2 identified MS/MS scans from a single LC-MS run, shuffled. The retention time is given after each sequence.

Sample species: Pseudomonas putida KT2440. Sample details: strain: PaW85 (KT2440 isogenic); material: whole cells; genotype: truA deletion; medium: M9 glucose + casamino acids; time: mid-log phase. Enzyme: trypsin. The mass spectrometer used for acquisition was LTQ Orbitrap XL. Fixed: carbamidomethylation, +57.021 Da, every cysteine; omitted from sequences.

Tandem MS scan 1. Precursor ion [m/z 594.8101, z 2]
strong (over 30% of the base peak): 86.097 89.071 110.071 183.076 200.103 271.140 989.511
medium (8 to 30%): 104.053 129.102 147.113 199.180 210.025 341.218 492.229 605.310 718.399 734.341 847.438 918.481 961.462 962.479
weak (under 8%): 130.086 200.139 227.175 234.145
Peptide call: AQAAEIIEQ(deam)SK [confident, 98%]
Labelled peaks: y1 = 147.113 | y2 = 234.145 | y4 = 492.229 | y5 = 605.310 | y6 = 718.399 | y7 = 847.438 | y8 = 918.481 | y9 = 989.511 | b2 = 200.103 | b3 = 271.140 | y1-H2O = 129.102 | y1-NH3 = 130.086 | b2-NH3 = 183.076 | II-CO internal = 199.180 | II internal = 227.175 | imm L/I = 86.097
tR = 80.0 min

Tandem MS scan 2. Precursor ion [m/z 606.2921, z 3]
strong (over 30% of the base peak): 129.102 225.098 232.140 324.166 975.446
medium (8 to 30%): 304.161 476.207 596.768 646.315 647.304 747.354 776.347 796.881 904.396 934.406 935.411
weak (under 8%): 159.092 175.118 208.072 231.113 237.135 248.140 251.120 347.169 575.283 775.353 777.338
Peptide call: SHVFGWKAEEAVEN(deam)GR [confident, 99%]
Labelled peaks: y1 = 175.118 | y2 = 232.140 | y3 = 347.169 | y4 = 476.207 | y5 = 575.283 | y6 = 646.315 | y7 = 775.353 | y8 = 904.396 | y9 = 975.446 | y13 2+ = 747.354 | y14 2+ = 796.881 | b2 = 225.098 | b3 = 324.166 | HV internal = 237.135 | imm W = 159.092
tR = 99.5 min